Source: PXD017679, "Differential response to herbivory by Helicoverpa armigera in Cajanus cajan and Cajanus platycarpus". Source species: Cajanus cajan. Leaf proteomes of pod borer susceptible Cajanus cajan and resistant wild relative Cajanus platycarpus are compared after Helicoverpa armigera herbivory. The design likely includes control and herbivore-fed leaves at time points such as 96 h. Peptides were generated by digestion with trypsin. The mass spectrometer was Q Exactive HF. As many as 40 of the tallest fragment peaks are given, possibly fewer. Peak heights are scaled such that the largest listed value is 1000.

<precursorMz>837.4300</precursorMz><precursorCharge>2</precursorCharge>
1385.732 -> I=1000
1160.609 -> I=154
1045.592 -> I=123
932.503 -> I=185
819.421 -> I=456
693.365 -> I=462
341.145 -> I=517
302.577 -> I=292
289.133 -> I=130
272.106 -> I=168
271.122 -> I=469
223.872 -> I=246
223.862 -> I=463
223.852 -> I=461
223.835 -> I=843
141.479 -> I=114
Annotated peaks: 819.421: y7; 932.503: y8; 1045.592: y9; 1160.609: y10; 1385.732: y12; 693.365: y12++; 289.133: b2; 271.122: b2-H2O; 272.106: b2-NH3; 341.145: internal PQD
Candidates:
#1 C(+57.02)KPQDIITAKDEQK: 0.90
Chemical formula: C70H120N20O25S
Calculated monoisotopic mass: 1672.8454 Da
Precursor error: +0.0 ppm
Cleavages seen: 5 of 13
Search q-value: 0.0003
Precursor neutral mass: 1672.845 Da
Residues whose order the peaks leave open: C1-K2, P3-Q4, T8-K14